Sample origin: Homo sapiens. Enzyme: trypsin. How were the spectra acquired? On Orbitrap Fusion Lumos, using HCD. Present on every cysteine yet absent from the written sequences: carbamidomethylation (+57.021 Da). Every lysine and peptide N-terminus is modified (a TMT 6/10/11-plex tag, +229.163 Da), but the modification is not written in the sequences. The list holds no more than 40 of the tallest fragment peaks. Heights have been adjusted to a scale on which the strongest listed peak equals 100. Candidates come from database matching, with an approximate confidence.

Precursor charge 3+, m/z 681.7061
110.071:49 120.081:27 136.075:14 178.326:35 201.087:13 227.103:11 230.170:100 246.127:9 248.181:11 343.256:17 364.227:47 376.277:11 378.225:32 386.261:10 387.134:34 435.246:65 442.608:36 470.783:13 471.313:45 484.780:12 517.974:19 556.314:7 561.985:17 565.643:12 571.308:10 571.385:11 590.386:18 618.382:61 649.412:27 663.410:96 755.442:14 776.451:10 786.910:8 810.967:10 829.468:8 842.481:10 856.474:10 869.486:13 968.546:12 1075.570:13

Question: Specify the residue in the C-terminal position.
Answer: It is alanine (A).

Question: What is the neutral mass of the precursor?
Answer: 2042.096 Da, i.e. (m/z − 1.00728) × 3.

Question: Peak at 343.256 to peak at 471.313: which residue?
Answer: The two peaks differ by 128.057; this matches glutamine (Q), residue mass 128.059.

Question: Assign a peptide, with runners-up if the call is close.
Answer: LQFHNVKPECLEA
Estimated confidence: very high

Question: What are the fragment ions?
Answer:
H immonium: 110.07
F immonium: 120.08
y2-H2O: 201.09
internal PE: 227.10
intact tag: 230.17
b1: 343.26
b4++: 378.23
internal PEC: 387.13
b5++: 435.25
b2: 471.31
b6++: 484.78
a3: 590.39
b3: 618.38
b7++: 663.41
b4: 755.44
b9++: 776.45
y11++: 786.91
b10++: 856.47
b5: 869.49
b6: 968.55
y7: 1075.57

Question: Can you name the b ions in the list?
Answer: b1, b2, b3, b4, b5, b6, b7, b9 and b10.